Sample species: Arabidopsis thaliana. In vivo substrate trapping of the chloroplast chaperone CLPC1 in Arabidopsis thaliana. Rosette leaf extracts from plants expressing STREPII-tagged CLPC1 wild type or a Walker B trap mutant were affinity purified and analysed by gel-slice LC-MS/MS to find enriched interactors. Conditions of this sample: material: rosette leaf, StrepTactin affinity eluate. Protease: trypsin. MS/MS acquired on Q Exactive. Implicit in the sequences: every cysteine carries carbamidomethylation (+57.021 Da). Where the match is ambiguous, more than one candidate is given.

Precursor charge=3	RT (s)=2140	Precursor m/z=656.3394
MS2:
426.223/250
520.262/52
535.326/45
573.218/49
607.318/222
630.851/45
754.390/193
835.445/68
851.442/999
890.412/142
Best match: GIFWQEEIIPFFQNAK
Estimated probability: 90%
Formula: C96H135N21O24
Calculated mass: 1965.9989 Da
Intensity explained: 87%
Backbone bonds with an ion: 4 of 15
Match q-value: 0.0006
Protein's organism: Arabidopsis thaliana
Neutral mass: 1965.996 Da
Peaks accounted for: 851.442 is y7 | 426.223 is y7 2+ | 607.318 is y5 | 754.390 is y6 | 890.412 is b7